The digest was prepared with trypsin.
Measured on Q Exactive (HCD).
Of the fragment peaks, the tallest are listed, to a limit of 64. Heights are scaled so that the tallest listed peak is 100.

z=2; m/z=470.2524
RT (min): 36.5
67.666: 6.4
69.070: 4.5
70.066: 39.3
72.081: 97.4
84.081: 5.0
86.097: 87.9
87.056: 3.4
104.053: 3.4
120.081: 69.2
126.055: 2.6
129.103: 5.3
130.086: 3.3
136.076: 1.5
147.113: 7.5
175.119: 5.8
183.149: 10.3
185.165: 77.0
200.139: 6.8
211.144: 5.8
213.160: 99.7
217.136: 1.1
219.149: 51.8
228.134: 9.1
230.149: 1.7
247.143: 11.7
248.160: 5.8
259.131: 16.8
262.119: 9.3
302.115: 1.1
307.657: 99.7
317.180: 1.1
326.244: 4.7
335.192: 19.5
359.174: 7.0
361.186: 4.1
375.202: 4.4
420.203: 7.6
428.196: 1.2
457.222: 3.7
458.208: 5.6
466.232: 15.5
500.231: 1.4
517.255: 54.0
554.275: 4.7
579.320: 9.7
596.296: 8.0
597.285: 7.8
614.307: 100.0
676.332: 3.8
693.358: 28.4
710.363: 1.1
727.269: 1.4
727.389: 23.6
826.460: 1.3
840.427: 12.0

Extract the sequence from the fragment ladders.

The precursor ion (m/z 470.2524, charge 2+) has a neutral mass of 938.490 Da.

Starting from water plus a proton (19.018), the y series reads from the C-terminus:
y1 147.113: +128.095 = K
y2 248.160: +101.047 = T
y3 335.192: +87.032 = S
y4 466.232: +131.040 = M
y5 579.320: +113.088 = L/I
y6 693.358: +114.038 = N
y7 840.427: +147.069 = F
Difference between MH+ and the last y ion: 99.07 = V

Take a proton (1.007) as the start and read the b series from the N-terminus:
b2 247.143: +246.136 = a gap that may be F + V (this step gives no order)
b3 361.186: +114.043 = N

Assigned peptide VFNLMSTK, theoretical mass 938.490 Da. The steps do not tell L from I, so the letters chosen there are not shown by the ladders.

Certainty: 0.99
Interpreted peaks:
Imm-V: 72.081
Imm-K-NH3: 84.081
Imm-L/I: 86.097
Imm-N: 87.056
Imm-M: 104.053
Imm-F: 120.081
y1-H2O: 129.103
y1-NH3: 130.086
y1: 147.113
NL-CO internal: 200.139
a2: 219.149
NL internal: 228.134
y2-H2O: 230.149
b2: 247.143
y2: 248.160
FN internal: 262.119
y3-H2O: 317.180
y3: 335.192
NLM internal: 359.174
b3: 361.186
FNL internal: 375.202
y4: 466.232
y5: 579.320
y6-NH3: 676.332
y6: 693.358
y7: 840.427